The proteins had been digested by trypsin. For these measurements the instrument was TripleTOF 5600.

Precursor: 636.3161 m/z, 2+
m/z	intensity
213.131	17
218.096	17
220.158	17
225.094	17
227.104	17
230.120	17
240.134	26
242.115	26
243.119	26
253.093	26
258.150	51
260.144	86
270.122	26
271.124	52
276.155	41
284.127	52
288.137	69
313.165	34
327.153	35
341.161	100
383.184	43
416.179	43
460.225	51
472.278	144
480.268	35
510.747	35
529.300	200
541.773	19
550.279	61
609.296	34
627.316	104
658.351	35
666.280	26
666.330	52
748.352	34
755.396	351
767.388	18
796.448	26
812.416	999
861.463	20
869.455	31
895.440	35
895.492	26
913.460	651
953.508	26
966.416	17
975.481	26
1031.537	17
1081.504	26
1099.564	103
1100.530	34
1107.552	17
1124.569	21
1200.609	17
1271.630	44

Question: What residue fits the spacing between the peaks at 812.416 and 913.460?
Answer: Gap 101.044: threonine (T), residue mass 101.048.

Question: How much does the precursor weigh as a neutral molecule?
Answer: Taking the proton mass 1.00728 off the m/z and then multiplying by 2 gives 1270.618 Da.

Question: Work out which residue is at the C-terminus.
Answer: Lysine, K.

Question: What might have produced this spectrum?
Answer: ATWTGPEGPVEK
Assignment confidence: very strong

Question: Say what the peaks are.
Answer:
227.10,int PE
258.15,y2-H2O
270.12,int TW-H2O
276.16,y2
284.13,int GPE
288.14,int TW
341.16,b3-H2O
460.23,b4
472.28,y4
529.30,y5
550.28,y10(2+)
627.32,p-H2O(2+)
658.35,y6
755.40,y7
812.42,y8
895.44,y9-H2O
913.46,y9
1099.56,y10
1200.61,y11
1271.63,p